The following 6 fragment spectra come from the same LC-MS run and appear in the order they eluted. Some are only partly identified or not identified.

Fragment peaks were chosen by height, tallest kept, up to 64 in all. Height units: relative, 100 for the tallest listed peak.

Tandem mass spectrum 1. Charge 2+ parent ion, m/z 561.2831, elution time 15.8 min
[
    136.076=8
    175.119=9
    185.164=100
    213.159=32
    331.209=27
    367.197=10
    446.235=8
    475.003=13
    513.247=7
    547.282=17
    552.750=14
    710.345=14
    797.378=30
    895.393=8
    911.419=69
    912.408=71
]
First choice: LPSNYTSSPR, probability 0.95
Calculated mass: 1120.5513 Da
Peak assignments: immonium Y 136.076 | y1 175.119 | y4 446.235 | y5 547.282 | y6 710.345 | y8 911.419

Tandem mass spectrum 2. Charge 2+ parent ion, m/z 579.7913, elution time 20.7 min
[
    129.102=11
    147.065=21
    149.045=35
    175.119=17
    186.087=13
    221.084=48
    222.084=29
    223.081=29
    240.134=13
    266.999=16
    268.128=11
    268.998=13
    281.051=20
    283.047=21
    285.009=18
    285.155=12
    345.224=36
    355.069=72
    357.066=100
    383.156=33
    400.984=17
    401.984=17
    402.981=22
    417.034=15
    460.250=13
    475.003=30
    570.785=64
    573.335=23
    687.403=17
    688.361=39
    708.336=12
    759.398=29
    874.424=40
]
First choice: unknown

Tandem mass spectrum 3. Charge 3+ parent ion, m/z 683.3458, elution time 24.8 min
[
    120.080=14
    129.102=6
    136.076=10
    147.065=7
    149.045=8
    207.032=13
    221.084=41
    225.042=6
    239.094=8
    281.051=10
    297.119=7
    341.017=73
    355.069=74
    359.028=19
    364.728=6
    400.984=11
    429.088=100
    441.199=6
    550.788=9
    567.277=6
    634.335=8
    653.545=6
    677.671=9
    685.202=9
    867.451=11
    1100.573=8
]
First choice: QADPGKGFFPLSVHYQEK, probability 0.60
Peak assignments: immonium F 120.080 | y1-H2O 129.102 | immonium Y 136.076 | b3-H2O 297.119 | y9²⁺ 550.788 | y4 567.277 | precursor-NH3³⁺ 677.671 | y15²⁺ 867.451 | y9 1100.573

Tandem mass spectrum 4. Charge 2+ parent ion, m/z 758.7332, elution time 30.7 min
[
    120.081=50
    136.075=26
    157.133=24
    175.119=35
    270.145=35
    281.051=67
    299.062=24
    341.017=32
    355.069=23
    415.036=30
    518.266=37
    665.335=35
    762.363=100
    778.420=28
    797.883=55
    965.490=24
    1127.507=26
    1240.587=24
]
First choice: unknown

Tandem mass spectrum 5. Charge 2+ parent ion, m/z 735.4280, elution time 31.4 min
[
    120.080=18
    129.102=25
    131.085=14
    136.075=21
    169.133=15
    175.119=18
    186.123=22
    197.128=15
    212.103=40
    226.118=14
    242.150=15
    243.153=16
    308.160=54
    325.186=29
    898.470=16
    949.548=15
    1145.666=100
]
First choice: NPLPVTLTNVVFR, probability 0.85
Calculated mass: 1468.8402 Da
Peak assignments: immonium F 120.080 | int. PV-CO 169.133 | y1 175.119 | int. PV 197.128 | b2 212.103 | b3-NH3 308.160 | b3 325.186 | y8 949.548 | y10 1145.666

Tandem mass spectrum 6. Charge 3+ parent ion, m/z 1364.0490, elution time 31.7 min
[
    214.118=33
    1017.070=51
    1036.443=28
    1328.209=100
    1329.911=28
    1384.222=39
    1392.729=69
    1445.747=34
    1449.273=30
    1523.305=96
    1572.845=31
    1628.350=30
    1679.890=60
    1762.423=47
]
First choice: VNINQYSQVFIEPSQFYPKPQPTPVISAQTLGEITR, probability 0.60
Peak assignments: b2 214.118 | y19²⁺ 1017.070 | y24²⁺ 1328.209 | y25-NH3²⁺ 1384.222 | y25²⁺ 1392.729 | y26²⁺ 1449.273 | y30²⁺ 1679.890

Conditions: Recorded for this sample: material: biological traces on historical clothing; extract: SDS-PAGE single band, trypsin digest. Peptides were produced with trypsin as the protease. The mass spectrometer used for acquisition was Orbitrap Astral.